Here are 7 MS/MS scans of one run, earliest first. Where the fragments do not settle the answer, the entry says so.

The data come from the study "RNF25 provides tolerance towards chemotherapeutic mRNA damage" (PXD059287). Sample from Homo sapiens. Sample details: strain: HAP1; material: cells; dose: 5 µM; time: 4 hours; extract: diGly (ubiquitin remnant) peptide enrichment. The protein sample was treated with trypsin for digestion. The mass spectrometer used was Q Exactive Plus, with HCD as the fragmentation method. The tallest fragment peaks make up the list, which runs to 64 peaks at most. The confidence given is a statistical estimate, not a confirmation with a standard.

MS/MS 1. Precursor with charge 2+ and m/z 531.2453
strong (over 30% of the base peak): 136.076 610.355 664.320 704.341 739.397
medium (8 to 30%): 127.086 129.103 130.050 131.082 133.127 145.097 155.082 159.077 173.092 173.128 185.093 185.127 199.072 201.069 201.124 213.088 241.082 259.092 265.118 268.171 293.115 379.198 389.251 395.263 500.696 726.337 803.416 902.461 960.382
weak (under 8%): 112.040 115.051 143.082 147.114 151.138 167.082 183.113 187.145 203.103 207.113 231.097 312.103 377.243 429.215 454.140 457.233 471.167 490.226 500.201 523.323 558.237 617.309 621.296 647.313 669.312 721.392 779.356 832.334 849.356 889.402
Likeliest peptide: [+42.0106]-SEVSC[+125.0477]K[+114.0429]K
Confidence: 0.90
Other contenders: none
Fragment matches:
m/z 129.103: y1-H2O
m/z 130.050: b1
m/z 147.114: y1
m/z 231.097: a2
m/z 241.082: b2-H2O
m/z 259.092: b2
m/z 389.251: y2
m/z 617.309: y3
m/z 704.341: y4
m/z 803.416: y5

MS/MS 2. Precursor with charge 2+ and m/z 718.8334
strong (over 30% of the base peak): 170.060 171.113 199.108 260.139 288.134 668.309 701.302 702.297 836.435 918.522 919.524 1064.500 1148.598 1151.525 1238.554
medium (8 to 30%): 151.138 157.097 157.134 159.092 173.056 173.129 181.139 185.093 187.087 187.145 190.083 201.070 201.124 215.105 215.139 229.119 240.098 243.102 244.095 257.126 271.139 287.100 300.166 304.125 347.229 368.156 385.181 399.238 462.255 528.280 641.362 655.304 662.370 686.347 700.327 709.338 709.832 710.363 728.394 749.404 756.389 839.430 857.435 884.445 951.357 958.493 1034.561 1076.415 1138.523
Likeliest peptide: TPSSC[+125.0477]SSSLDSIK
Confidence: 0.90
Other contenders: none
Fragment matches:
m/z 171.113: a2
m/z 199.108: b2
m/z 347.229: y3
m/z 462.255: y4
m/z 662.370: y6
m/z 668.309: y12++
m/z 709.832: parent-H2O++
m/z 749.404: y7
m/z 836.435: y8
m/z 1064.500: y9
m/z 1151.525: y10
m/z 1238.554: y11

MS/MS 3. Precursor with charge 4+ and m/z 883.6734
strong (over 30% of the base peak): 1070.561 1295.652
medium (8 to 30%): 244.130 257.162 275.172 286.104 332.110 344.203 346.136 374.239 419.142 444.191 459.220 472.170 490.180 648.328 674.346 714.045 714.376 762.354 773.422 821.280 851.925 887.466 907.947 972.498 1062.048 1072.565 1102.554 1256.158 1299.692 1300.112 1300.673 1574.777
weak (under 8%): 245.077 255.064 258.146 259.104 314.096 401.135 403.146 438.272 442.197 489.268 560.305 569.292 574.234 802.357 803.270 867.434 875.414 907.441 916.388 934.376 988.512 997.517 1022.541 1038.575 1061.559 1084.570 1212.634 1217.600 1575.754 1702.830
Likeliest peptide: SSEDATDDISSGNIPVLQKDK[GG]DNTNVNADVQK
Confidence: 0.60
Other contenders: SSEDATDDISSGNIPVLQK[GG]DKDNTNVNADVQK (0.40)
Too few site-determining ions to place the modification firmly.
Fragment matches (first sequence):
m/z 244.130: int(KD)
m/z 245.077: int(ED)
m/z 257.162: y2-H2O
m/z 258.146: y2-NH3
m/z 259.104: int(SGN)
m/z 275.172: y2
m/z 286.104: b3-H2O
m/z 332.110: int(SED)
m/z 346.136: int(SSGN)
m/z 374.239: y3
m/z 401.135: b4-H2O
m/z 403.146: int(SEDA)
m/z 419.142: b4
m/z 438.272: int(PVLQ)
m/z 472.170: b5-H2O
m/z 489.268: y4
m/z 490.180: b5
m/z 560.305: y5
m/z 674.346: y6
m/z 714.045: y18+++
m/z 714.376: y18+++ iso1
m/z 773.422: y7
m/z 803.270: b8-H2O
m/z 821.280: b8
m/z 851.925: y14++
m/z 887.466: y8
m/z 907.441: y15-NH3++
m/z 907.947: y15-NH3++ iso1
m/z 934.376: b9
m/z 972.498: y16++
m/z 988.512: y9
m/z 1061.559: y18-H2O++
m/z 1062.048: y18-NH3++
m/z 1070.561: y18++
m/z 1102.554: y10
m/z 1212.634: y21++
m/z 1256.158: y22++
m/z 1702.830: y14

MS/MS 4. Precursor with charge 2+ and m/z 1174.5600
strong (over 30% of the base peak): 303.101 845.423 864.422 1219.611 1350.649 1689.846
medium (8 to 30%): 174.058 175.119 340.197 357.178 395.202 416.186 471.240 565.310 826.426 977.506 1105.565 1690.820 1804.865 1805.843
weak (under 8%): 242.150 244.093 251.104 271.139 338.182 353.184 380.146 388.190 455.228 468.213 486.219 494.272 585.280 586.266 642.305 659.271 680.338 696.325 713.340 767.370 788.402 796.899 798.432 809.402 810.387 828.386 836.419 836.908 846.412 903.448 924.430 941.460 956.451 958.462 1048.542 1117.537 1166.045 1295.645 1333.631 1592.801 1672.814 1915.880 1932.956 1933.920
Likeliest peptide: [Acetyl]-MELQDPK[GG]MNGALPSDAVGYR
Confidence: 0.99
Other contenders: none
Fragment matches:
m/z 174.058: b1
m/z 175.119: y1
m/z 242.150: int(LQ)
m/z 244.093: int(QD)
m/z 303.101: b2
m/z 338.182: y2
m/z 340.197: int(PK[GG])
m/z 357.178: int(LQD)
m/z 388.190: a3
m/z 395.202: y3
m/z 416.186: b3
m/z 455.228: int(DPK[GG])
m/z 471.240: int(PK[GG]M)
m/z 486.219: int(ELQD)
m/z 494.272: y4
m/z 565.310: y5
m/z 585.280: int(PK[GG]MN)
m/z 586.266: int(DPK[GG]M)
m/z 642.305: int(PK[GG]MNG)
m/z 659.271: b5
m/z 680.338: y6
m/z 713.340: int(PK[GG]MNGA)
m/z 767.370: y7
m/z 796.899: y14++
m/z 836.419: y15-H2O++
m/z 836.908: y15-NH3++
m/z 845.423: y15++
m/z 846.412: y8-H2O
m/z 864.422: y8
m/z 958.462: y17-NH3++
m/z 977.506: y9
m/z 1048.542: y10
m/z 1105.565: y11
m/z 1166.045: parent-NH3++
m/z 1219.611: y12
m/z 1333.631: y13-NH3
m/z 1350.649: y13
m/z 1592.801: y14
m/z 1672.814: y15-NH3
m/z 1689.846: y15
m/z 1804.865: y16

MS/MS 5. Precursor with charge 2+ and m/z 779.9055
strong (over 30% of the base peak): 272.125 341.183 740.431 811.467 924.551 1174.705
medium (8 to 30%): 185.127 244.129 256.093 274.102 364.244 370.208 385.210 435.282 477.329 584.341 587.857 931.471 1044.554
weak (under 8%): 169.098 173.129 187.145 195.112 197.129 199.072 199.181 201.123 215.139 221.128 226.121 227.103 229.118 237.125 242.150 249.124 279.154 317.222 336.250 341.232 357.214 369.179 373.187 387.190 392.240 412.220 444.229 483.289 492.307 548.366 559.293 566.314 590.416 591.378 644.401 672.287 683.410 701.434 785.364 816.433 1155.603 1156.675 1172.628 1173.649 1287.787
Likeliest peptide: GSELQLPFQAC[+125.0477]LK
Confidence: 0.90
Other contenders: none
Fragment matches:
m/z 256.093: b3-H2O
m/z 274.102: b3
m/z 369.179: b4-H2O
m/z 387.190: b4
m/z 559.293: y4
m/z 931.471: y7
m/z 1044.554: y8
m/z 1155.603: y9-NH3
m/z 1172.628: y9

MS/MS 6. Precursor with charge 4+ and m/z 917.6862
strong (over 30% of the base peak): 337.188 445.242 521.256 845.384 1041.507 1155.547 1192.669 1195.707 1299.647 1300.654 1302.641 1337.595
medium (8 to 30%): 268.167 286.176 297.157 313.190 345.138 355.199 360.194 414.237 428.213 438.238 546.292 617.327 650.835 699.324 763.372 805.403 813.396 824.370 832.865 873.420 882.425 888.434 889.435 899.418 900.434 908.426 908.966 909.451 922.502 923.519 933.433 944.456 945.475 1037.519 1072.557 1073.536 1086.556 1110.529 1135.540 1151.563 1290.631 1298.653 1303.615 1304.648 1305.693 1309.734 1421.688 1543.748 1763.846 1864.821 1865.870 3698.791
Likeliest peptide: TQDSEGSFKLEDPTEVTPGLSFFNPVC[+125.0477]ATPNSK
Confidence: 0.90
Other contenders: none
Fragment matches:
m/z 268.167: int(PGL)
m/z 345.138: b3
m/z 355.199: int(VTPG)
m/z 428.213: y4-NH3
m/z 445.242: y4
m/z 521.256: y9++
m/z 546.292: y5
m/z 617.327: y6
m/z 832.865: b15++
m/z 845.384: y7
m/z 944.456: y8
m/z 1041.507: y9
m/z 1155.547: y10
m/z 1337.595: b12

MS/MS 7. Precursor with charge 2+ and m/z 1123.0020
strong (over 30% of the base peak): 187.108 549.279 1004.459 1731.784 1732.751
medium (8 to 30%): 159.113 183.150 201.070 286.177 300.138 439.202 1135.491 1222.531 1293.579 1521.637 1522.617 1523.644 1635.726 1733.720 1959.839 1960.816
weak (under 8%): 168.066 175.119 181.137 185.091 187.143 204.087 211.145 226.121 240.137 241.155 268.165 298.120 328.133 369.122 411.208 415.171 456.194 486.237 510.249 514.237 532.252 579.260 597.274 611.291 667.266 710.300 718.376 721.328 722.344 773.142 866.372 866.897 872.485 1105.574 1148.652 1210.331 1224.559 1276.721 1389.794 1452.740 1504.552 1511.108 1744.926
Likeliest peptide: SVVC[+125.0477]PIC[+125.0477]ASMPWGDPNYR
Confidence: 0.90
Other contenders: none
Fragment matches:
m/z 159.113: a2
m/z 175.119: y1
m/z 183.150: int(PI-CO)
m/z 187.108: b2
m/z 211.145: int(PI)
m/z 268.165: b3-H2O
m/z 286.177: b3
m/z 300.138: int(VC[+125.0477]-CO)
m/z 328.133: int(VC[+125.0477])
m/z 439.202: int(C[+125.0477]PI)
m/z 486.237: a4
m/z 514.237: b4
m/z 532.252: y4-NH3
m/z 549.279: y4
m/z 597.274: int(PIC[+125.0477]AS)
m/z 611.291: b5
m/z 721.328: y6
m/z 866.372: y14++
m/z 1004.459: y8
m/z 1135.491: y9
m/z 1222.531: y10
m/z 1293.579: y11
m/z 1521.637: y12
m/z 1731.784: y14
m/z 1959.839: y15